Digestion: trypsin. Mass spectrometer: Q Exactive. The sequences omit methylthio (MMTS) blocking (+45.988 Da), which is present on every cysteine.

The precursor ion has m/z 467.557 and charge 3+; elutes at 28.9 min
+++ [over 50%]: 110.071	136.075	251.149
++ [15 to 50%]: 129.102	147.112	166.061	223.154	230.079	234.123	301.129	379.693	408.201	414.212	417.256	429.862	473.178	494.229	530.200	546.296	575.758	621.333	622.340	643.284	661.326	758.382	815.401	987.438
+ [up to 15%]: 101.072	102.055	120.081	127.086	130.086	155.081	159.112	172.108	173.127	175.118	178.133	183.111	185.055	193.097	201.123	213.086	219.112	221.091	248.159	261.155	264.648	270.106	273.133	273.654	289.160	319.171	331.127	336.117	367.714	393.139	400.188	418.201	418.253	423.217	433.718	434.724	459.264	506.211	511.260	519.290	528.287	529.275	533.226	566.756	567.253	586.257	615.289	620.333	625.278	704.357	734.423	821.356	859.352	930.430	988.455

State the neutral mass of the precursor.
1399.649 Da, obtained as 3 × (m/z − 1.00728).

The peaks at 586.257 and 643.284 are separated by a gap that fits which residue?
The difference is 57.027, which corresponds to glycine (G), residue mass 57.021.

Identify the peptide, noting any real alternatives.
LHYGDGPDENRK - secure

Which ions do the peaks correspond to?
102.055 imm E, 110.071 imm H, 127.086 int GP-CO, 129.102 y1-H2O, 130.086 y1-NH3, 136.075 imm Y, 147.112 y1, 155.081 int GP, 193.097 int YG-CO, 213.086 int PD, 221.091 int YG, 223.154 a2, 251.149 b2, 264.648 y4-H2O²⁺, 270.106 int DGP, 273.133 int HY-CO, 273.654 y4²⁺, 301.129 int HY, 336.117 int YGD, 379.693 y6²⁺, 393.139 int YGDG, 408.201 y7²⁺, 414.212 b3, 417.256 y3, 429.862 y11³⁺, 473.178 int HYGD, 494.229 y9²⁺, 528.287 y4-H2O, 529.275 y4-NH3, 546.296 y4, 566.756 y10-H2O²⁺, 567.253 y10-NH3²⁺, 575.758 y10²⁺, 586.257 b5, 615.289 a6, 625.278 b6-H2O, 643.284 b6, 661.326 y5, 758.382 y6, 815.401 y7, 930.430 y8, 987.438 y9